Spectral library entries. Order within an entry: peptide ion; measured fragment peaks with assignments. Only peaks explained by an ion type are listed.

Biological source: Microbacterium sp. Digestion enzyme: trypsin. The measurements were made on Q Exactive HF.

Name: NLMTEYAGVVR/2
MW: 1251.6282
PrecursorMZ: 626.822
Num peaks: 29
87.06 12 a1
101.07 37 internal AG-28
102.06 12 E immonium
104.05 226 M immonium
129.07 11 internal AG
136.08 13 Y immonium
158.09 12 y1-17
175.12 116 y1
200.14 999 a2
205.10 22 internal MT-28
211.11 23 b2-17
215.09 22 internal MT-18
228.13 380 b2
231.10 24 internal TE
233.10 39 internal MT
257.16 24 y2-17
274.19 31 y2
341.16 25 b3-18
342.15 36 b3-17
359.17 140 b3
430.28 100 y4
460.22 21 b4
501.32 132 y5
664.38 255 y6
775.42 25 y7-18
793.42 209 y7
894.47 582 y8
1007.50 59 y9-18
1025.51 576 y9
Estimated probability: 99%

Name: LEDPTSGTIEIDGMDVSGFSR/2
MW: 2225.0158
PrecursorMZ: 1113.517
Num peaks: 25
158.09 60 y1-17
175.12 77 y1
215.14 65 a2
243.13 65 b2
262.15 108 y2
358.16 230 b3
409.22 62 y3
466.24 111 y4
553.27 259 y5
652.34 250 y6
767.37 113 y7
783.35 79 b8-18
801.37 89 b8
914.45 198 b9
955.43 650 y9
1043.48 61 b10
1070.46 645 y10
1183.54 588 y11
1294.58 64 y12-18
1312.58 999 y12
1425.66 409 y13
1526.71 275 y14
1583.73 406 y15
1670.78 322 y16
1771.81 173 y17
Estimated probability: 99%

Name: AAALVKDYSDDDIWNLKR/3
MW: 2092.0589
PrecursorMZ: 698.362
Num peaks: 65
157.13 116 internal AL-28
158.09 15 y1-17
159.09 521 W immonium
175.12 412 y1
185.13 104 internal AL
185.17 50 internal LV-28
203.07 13 internal SD
213.16 17 internal LV
214.12 739 b3
228.17 97 internal VK
231.06 33 internal DD
244.13 38 internal KD
251.10 74 internal YS
256.17 92 internal AAL
272.18 11 internal IW-28
279.10 17 internal DY
284.20 44 internal ALV
286.19 17 y2-17
299.21 205 a4
300.17 14 internal IW
301.13 41 internal WN
303.21 164 y2
318.09 14 internal SDD
327.20 324 b4
343.20 38 internal VKD
346.09 18 internal DDD
350.20 12 y5-17(2+)
355.23 47 internal AALV
358.71 49 y5(2+)
398.28 61 a5
399.27 16 y3-17
407.19 18 internal KDY
415.26 36 y6(2+)
416.30 164 y3
426.27 107 b5
433.12 45 internal SDDD
456.28 29 internal LVKD
494.23 12 internal KDYS
506.26 12 internal VKDY
513.32 76 y4-17
530.34 501 y4
669.39 61 b7
712.85 11 y11(2+)
716.42 999 y5
829.51 185 y6
832.45 67 b8
834.41 90 y13(2+)
883.94 40 y14(2+)
919.48 12 b9
944.54 145 y7
976.00 14 y16(2+)
1034.51 36 b10
1041.56 11 y8-18
1059.56 113 y8
1149.54 49 b11
1174.58 87 y9
1246.56 12 b12-18
1261.62 149 y10
1264.57 377 b12
1349.67 12 a13
1377.66 86 b13
1424.68 108 y11
1522.69 17 y12-17
1539.71 136 y12
1667.82 27 y13
Estimated probability: 99%

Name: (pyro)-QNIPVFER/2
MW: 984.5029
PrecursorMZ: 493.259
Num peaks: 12
70.07 410 P immonium
72.08 178 V immonium
86.10 999 L/I immonium
120.08 39 F immonium
169.13 330 internal PV-28
175.12 185 y1
197.13 122 internal PV
226.08 117 b2
311.17 118 a3
451.23 342 y3
550.30 165 y4
647.35 626 y5
Estimated probability: 99%

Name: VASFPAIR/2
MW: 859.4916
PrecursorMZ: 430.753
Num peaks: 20
70.07 84 P immonium
72.08 999 V immonium
86.10 106 L/I immonium
120.08 137 F immonium
143.12 525 a2
169.10 24 internal PA
171.11 370 b2
175.12 126 y1
207.11 77 internal SF-28
235.11 16 internal SF
240.13 76 b3-18
258.15 80 b3
271.18 22 y2-17
387.21 13 b4-18
439.27 75 y4-17
456.29 410 y4
603.37 79 y5
690.39 346 y6
743.42 19 y7-18
761.43 112 y7
Estimated probability: 99%